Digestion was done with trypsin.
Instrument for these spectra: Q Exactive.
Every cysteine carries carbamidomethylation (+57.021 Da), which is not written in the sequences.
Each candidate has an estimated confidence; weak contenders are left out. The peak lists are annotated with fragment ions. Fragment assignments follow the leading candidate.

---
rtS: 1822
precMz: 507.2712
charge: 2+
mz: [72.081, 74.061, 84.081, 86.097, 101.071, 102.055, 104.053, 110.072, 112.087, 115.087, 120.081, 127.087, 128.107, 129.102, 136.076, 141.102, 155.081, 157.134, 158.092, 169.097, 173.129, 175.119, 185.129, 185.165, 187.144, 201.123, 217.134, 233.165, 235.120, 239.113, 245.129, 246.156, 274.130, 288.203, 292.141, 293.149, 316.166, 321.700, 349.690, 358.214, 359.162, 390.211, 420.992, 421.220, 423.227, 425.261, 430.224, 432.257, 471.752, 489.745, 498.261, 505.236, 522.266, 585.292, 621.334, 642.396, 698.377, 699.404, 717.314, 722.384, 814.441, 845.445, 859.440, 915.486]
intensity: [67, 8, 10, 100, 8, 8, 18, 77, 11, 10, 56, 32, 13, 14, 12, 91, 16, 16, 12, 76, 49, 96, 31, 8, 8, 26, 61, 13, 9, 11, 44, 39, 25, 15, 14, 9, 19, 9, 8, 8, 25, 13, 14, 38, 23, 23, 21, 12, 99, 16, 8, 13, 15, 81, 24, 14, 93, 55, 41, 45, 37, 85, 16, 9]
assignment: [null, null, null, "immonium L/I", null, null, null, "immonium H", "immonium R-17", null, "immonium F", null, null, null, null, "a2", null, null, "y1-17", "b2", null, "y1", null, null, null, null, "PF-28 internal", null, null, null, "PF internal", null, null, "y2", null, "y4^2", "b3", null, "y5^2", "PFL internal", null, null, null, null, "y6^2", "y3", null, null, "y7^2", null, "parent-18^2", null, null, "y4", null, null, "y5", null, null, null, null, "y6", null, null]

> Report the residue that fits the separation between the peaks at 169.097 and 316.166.
gap=147.069; residue=phenylalanine (F); residue mass=147.068

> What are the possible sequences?
APFLCHLR
Assignment confidence: 0.99
Further peaks fit a co-eluting peptide: VTDGPLASVR/2 at m/z 507.78, with 201.123 b2 | 432.257 y4 | 642.396 y6 | 814.441 y8 | 915.486 y9